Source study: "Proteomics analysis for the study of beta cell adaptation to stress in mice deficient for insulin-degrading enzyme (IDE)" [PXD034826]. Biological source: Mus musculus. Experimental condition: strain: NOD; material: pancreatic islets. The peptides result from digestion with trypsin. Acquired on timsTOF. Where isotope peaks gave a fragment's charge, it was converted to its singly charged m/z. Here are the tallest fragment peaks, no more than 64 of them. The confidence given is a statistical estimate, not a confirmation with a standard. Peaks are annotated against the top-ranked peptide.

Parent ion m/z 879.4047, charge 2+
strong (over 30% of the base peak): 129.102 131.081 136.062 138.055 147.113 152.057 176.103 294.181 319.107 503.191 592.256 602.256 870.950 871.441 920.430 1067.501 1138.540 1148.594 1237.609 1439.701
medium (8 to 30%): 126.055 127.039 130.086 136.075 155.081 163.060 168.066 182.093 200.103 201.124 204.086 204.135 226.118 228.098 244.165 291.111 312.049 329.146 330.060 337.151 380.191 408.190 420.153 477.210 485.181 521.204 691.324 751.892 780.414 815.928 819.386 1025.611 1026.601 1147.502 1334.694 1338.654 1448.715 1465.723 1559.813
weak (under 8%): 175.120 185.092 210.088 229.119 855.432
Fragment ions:
129.102  y(1)-H2O
130.086  y(1)-NH3
131.081  a(1)
147.113  y(1)
201.124  int. TV
291.111  a(2)
319.107  b(2)
420.153  b(3)
503.191  b(4)-H2O
521.204  b(4)
592.256  y(5)
602.256  b(5)-H2O
691.324  y(6)
819.386  y(7)
920.430  y(8)
1138.540  y(10)
1237.609  y(11)
1338.654  y(12)
1439.701  y(13)
Sequences that fit:
1. (+57.02)-TC(+57.02)TTVAFTQVNSEDK: 70%
Measured neutral mass: 1756.795 Da